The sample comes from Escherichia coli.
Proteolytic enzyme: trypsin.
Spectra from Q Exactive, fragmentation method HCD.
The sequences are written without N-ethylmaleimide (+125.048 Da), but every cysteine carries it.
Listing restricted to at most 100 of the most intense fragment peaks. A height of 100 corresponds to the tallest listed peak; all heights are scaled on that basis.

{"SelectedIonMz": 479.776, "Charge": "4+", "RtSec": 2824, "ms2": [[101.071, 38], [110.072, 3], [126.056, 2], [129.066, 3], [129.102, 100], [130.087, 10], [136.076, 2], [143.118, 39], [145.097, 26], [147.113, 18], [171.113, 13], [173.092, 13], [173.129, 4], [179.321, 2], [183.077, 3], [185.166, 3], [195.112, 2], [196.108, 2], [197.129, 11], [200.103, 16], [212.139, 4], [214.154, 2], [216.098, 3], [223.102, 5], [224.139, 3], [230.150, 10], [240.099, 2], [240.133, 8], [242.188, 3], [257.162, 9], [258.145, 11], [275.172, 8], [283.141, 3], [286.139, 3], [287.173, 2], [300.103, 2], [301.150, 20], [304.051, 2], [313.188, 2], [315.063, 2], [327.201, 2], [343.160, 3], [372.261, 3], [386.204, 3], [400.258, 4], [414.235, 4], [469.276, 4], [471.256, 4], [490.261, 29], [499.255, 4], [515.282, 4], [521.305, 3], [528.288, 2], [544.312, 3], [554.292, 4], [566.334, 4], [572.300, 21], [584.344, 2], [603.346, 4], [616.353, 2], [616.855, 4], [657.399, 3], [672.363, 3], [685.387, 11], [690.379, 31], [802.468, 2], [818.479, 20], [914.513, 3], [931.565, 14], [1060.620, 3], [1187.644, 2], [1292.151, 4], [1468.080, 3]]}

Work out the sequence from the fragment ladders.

The precursor at m/z 479.776 with charge 4+ has a neutral mass of 1915.075 Da.

Take water plus a proton (19.018) as the start and read the y series from the C-terminus:
y1 147.113: +128.095 = K
y2 275.172: +128.059 = Q
y4 490.261: +215.089 = a mass that would fit N + T, or Q + S
y5 603.346: +113.085 = L/I
y6 690.379: +87.033 = S
y7 818.479: +128.100 = K
y8 931.565: +113.086 = L/I
How far from the last y ion to MH+? 984.52 = residues left unassigned

b series, read from the N-terminus, beginning at a proton (1.007):
b2 230.150: +229.143 = a mass that would fit K + T
b3 287.173: +57.023 = G
b4 400.258: +113.085 = L/I
b5 515.282: +115.024 = D
b6 572.300: +57.018 = G
b7 685.387: +113.087 = L/I

The complement of y 931.565 lies 300.14 from b 685.387: a mass that would fit H + Y, or N + W

These steps get as far as [229.143]GLDGL[300.14]LKSL[215.089]QK, leaving the gaps open. Each L may be isoleucine.

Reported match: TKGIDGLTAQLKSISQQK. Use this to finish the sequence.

229.143 Da is TK, whose residues add up to 229.143.
300.14 Da is TAQ, whose residues add up to 300.143.
215.089 Da is SQ, whose residues add up to 215.091.
The peptide's calculated mass is 1915.074 Da.

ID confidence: 0.99
Interpreted peaks:
m/z 101.071: imm(Q)
m/z 129.102: y1-H2O
m/z 130.087: y1-NH3
m/z 147.113: y1
m/z 212.139: b2-H2O
m/z 230.150: b2
m/z 257.162: y2-H2O
m/z 258.145: b5++
m/z 275.172: y2
m/z 283.141: internal-TAQ-H2O
m/z 286.139: internal-GID
m/z 287.173: b3
m/z 301.150: internal-TAQ
m/z 313.188: internal-AQL
m/z 343.160: internal-GIDG
m/z 372.261: a4
m/z 386.204: y3-NH3
m/z 400.258: b4
m/z 414.235: internal-KGID
m/z 490.261: y4
m/z 515.282: b5
m/z 521.305: y9-H2O++
m/z 544.312: a6
m/z 554.292: b6-H2O
m/z 572.300: b6
m/z 603.346: y5
m/z 616.353: y11++
m/z 672.363: y6-H2O
m/z 685.387: b7
m/z 690.379: y6
m/z 818.479: y7
m/z 931.565: y8